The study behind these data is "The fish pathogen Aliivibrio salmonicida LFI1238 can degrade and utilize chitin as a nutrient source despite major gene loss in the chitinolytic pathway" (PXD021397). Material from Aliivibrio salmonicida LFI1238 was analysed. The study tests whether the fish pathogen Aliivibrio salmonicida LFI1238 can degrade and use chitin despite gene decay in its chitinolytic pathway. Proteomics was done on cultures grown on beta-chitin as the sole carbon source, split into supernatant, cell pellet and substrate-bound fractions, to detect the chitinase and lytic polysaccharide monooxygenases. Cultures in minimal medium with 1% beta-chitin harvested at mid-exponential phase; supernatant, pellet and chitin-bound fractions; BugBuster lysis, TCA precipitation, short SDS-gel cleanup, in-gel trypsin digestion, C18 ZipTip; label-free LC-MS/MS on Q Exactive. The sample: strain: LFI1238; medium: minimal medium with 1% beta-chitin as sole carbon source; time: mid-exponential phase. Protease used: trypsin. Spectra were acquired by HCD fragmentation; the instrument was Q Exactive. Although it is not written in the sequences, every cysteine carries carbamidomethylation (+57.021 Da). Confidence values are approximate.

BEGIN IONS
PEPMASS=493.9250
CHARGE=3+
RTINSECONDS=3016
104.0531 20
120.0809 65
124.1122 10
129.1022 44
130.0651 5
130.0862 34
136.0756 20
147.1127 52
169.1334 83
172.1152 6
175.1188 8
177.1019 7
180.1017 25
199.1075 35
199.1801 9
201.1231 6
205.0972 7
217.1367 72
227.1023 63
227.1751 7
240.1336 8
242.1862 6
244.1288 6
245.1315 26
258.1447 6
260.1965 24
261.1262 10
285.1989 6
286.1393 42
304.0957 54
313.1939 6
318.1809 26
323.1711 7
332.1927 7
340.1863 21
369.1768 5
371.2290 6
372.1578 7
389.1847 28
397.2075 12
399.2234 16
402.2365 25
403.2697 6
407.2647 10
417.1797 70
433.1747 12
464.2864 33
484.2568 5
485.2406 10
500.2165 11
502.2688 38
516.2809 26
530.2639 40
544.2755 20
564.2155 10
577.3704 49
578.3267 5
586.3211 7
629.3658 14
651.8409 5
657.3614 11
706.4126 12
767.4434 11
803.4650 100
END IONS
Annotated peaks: y7 (803.4650); a2 (217.1367); b4 (417.1797); immonium F (120.0809); internal PE (227.1023); internal MGD (304.0957); y1 (147.1127); y5 (577.3704); y1-18 (129.1022); internal GDL (286.1393); b5 (530.2639); a5 (502.2688); internal PE-28 (199.1075); y1-17 (130.0862); y4 (464.2864); a4 (389.1847); internal LGF (318.1809); b2 (245.1315); y7^2 (402.2365); y2 (260.1965); internal PEL (340.1863); immonium M (104.0531); internal PELGF (544.2755); y6 (706.4126); internal GDLM(+15.99) (433.1747); internal PELG (397.2075); internal PELGFL (657.3614); internal LM(+15.99) (261.1262); y3 (407.2647); internal GF (205.0972); internal GF-28 (177.1019); y2-18 (242.1862)
First choice: IMGDLM(+15.99)PELGFLK, 98%
Modifications: oxidation on M6 | Theoretical neutral mass: 1478.7513 Da | Mass error: +1.3 ppm | Intensity explained: 74% | Source protein: Exported protein (VSAL_I2192, B6EIK7) | Species: Aliivibrio salmonicida